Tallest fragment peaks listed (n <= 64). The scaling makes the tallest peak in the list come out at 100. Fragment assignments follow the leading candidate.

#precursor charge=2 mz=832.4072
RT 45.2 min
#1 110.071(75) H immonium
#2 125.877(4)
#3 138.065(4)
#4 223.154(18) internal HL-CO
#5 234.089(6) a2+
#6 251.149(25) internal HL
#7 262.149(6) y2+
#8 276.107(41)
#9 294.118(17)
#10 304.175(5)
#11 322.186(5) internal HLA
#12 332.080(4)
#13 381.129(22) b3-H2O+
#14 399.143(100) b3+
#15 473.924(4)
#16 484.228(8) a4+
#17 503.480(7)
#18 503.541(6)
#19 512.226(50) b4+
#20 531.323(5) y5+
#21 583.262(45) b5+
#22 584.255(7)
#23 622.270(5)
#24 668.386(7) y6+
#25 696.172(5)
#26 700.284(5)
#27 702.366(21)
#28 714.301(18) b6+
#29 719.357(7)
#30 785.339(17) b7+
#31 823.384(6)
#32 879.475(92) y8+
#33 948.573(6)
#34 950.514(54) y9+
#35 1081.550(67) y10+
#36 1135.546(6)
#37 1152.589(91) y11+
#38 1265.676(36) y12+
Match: SC(pam)HLAMAPNHAVVSR - 0.70
Neutral mass: 1662.800 Da

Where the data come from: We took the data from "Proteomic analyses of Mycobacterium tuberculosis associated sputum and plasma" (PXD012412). Species in the dataset: Mycobacterium tuberculosis and Homo sapiens. Experimental condition: extract: FASP tryptic digest. Proteins were digested with trypsin. Instrument: Q Exactive, HCD.